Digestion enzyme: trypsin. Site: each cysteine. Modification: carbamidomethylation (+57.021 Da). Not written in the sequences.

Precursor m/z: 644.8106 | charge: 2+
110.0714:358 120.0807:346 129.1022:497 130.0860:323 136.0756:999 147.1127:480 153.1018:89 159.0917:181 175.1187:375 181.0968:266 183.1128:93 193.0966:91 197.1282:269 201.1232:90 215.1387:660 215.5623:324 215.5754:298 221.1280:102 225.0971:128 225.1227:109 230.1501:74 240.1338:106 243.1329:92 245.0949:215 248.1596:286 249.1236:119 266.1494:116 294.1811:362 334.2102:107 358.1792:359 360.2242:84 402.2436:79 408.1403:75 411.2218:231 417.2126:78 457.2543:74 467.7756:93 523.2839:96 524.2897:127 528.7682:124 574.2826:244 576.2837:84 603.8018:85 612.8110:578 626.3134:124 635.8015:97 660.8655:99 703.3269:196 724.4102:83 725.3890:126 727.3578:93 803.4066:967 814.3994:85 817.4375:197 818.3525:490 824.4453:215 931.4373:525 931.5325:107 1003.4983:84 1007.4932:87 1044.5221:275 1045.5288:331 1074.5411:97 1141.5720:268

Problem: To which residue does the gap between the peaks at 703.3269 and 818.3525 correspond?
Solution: Subtraction gives 115.0256, which matches the residue mass of aspartate (D) (115.0269).

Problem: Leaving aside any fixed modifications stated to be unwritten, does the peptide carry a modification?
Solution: Affirmative: oxidation on M1.

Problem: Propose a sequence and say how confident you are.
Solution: M(ox)PLIDEYYTK 99%

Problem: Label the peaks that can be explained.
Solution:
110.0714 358 n/a
120.0807 346 n/a
129.1022 497 y1-H2O
130.0860 323 y1-NH3
136.0756 999 immonium Y
147.1127 480 y1
153.1018 89 n/a
159.0917 181 n/a
175.1187 375 n/a
181.0968 266 b2-CH4SO
183.1128 93 n/a
193.0966 91 n/a
197.1282 269 n/a
201.1232 90 n/a
215.1387 660 n/a
215.5623 324 n/a
215.5754 298 n/a
221.1280 102 n/a
225.0971 128 n/a
225.1227 109 n/a
230.1501 74 y2-H2O
240.1338 106 n/a
243.1329 92 n/a
245.0949 215 b2
248.1596 286 y2
249.1236 119 n/a
266.1494 116 n/a
294.1811 362 b3-CH4SO
334.2102 107 n/a
358.1792 359 b3
360.2242 84 n/a
402.2436 79 n/a
408.1403 75 int. DEY
411.2218 231 y3
417.2126 78 n/a
457.2543 74 n/a
467.7756 93 n/a
523.2839 96 n/a
524.2897 127 n/a
528.7682 124 n/a
574.2826 244 y4
576.2837 84 n/a
603.8018 85 n/a
612.8110 578 prec-CH4SO++
626.3134 124 n/a
635.8015 97 prec-H2O++
660.8655 99 n/a
703.3269 196 y5
724.4102 83 n/a
725.3890 126 n/a
727.3578 93 n/a
803.4066 967 n/a
814.3994 85 b7-CH4SO
817.4375 197 n/a
818.3525 490 y6
824.4453 215 n/a
931.4373 525 y7
931.5325 107 n/a
1003.4983 84 n/a
1007.4932 87 n/a
1044.5221 275 y8
1045.5288 331 y8 isotope
1074.5411 97 n/a
1141.5720 268 y9